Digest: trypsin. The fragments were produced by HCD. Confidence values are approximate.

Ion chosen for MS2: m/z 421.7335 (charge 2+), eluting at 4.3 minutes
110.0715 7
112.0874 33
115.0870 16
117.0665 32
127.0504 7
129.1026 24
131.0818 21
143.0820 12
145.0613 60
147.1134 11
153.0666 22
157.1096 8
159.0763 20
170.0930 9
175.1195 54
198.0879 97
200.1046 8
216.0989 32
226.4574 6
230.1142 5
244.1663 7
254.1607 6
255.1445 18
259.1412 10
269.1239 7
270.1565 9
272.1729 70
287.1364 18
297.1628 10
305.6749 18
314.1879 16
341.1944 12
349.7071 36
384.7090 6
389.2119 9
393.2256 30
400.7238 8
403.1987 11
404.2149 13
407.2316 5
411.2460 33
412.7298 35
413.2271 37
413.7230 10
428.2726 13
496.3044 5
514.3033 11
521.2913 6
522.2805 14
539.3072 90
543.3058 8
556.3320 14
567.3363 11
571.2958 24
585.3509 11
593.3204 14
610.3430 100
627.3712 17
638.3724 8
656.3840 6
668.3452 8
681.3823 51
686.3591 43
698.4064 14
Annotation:
112.0874 → immonium R-NH3
115.0870 → int AA-CO
117.0665 → a2
127.0504 → b2-H2O
131.0818 → int SA-CO
143.0820 → int AA
145.0613 → b2
157.1096 → y1-H2O
159.0763 → int SA
175.1195 → y1
198.0879 → b3-H2O
200.1046 → int AQ
216.0989 → b3
230.1142 → int SAA
254.1607 → y2-H2O
255.1445 → y2-NH3
259.1412 → a4
269.1239 → b4-H2O
270.1565 → y4-NH3++
272.1729 → y2
287.1364 → b4
305.6749 → y5-NH3++
314.1879 → y5++
341.1944 → y6-NH3++
349.7071 → y6++
384.7090 → y7-NH3++
393.2256 → y7++
411.2460 → y3-NH3
412.7298 → prec-H2O++
428.2726 → y3
539.3072 → y4-NH3
556.3320 → y4
571.2958 → b6
610.3430 → y5-NH3
627.3712 → y5
668.3452 → b7
681.3823 → y6-NH3
698.4064 → y6
Possible peptides: {"GSAAQRPR": "secure"}
PTMs: none | Calculated monoisotopic mass: 841.4518 Da | Error: +0.7 ppm | Bonds covered: 7 of 7 | Stretches of unproven order: none